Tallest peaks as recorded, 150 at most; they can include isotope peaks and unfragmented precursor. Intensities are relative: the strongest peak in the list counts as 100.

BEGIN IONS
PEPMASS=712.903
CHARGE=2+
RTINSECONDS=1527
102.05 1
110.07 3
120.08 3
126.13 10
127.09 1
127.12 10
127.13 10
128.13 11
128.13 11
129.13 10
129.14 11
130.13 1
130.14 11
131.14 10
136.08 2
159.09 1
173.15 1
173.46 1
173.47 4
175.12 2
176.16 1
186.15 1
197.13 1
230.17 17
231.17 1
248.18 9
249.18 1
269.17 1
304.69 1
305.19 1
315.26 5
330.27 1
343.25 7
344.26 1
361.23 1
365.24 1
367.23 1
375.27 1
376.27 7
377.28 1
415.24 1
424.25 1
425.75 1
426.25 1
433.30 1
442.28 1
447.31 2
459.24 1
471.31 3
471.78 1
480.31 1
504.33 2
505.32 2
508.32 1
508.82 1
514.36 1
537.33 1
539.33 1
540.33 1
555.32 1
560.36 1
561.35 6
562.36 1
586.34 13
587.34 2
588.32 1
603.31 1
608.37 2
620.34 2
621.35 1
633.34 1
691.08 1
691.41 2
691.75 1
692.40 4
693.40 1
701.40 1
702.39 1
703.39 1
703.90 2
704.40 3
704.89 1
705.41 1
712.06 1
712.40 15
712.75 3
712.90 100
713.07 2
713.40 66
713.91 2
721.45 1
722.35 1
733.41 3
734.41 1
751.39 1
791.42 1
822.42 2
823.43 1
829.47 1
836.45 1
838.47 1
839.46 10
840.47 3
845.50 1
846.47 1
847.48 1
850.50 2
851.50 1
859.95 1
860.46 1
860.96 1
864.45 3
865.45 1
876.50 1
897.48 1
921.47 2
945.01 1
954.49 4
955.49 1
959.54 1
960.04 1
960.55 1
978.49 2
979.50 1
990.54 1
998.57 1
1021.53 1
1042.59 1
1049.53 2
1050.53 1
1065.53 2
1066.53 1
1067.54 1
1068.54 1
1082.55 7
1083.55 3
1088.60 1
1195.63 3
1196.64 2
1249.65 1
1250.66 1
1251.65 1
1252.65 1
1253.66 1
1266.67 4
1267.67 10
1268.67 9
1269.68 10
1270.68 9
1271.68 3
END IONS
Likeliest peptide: [+229.1629]-IQDFMGGAK[+229.1629]
Posterior probability: 0.99
Explained intensity: 71%
Bonds covered: 8 of 8
From protein: Crh-like protein (CTHT_0040700, G0SA20)
Residues: 246-254
Protein's organism: Chaetomium thermophilum
Order not shown by the fragments: none
Ions assigned: imm(F) 120.08, reporter ion 126.13, reporter ion 127.12, reporter ion 127.13, reporter ion 128.13, reporter ion 128.13, reporter ion 129.13, reporter ion 129.14, reporter ion 130.13, reporter ion 130.14, reporter ion 131.14, tag ion 230.17, tag ion iso1 231.17, a1 315.26, b1 343.25, b1 iso1 344.26, y1 376.27, y1 iso1 377.28, y2 447.31, b2 471.31, y3 504.33, y4 561.35, y4 iso1 562.36, b3 586.34, b3 iso1 587.34, y5 692.40, y5 iso1 693.40, parent-H2O 2+ 703.90, parent-H2O 2+ iso1 704.40, a4 705.41, parent 2+ 712.90, parent 2+ iso1 713.40, parent 2+ iso2 713.91, b4 733.41, b4 iso1 734.41, a5 836.45, y6 839.46, y6 iso1 840.47, b5 864.45, b5 iso1 865.45, b6 921.47, y7 954.49, y7 iso1 955.49, b7 978.49, b7 iso1 979.50, a8 1021.53, b8 1049.53, b8 iso1 1050.53, y8-NH3 1065.53, y8-NH3 iso1 1066.53, y8 1082.55, y8 iso1 1083.55

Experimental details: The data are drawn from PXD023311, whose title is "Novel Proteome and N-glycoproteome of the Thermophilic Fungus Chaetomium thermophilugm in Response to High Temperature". The sample analysed here came from Thermochaetoides thermophila. Sample details: strain: CGMCC 3.17990; material: mycelium; medium: CCM medium; time: 3 days growth; temperature: 30, 50 and 55 °C mixed in one TMT set; fraction: 15. Enzymatic digestion was performed using trypsin. Data were collected with HCD fragmentation on Q Exactive Plus.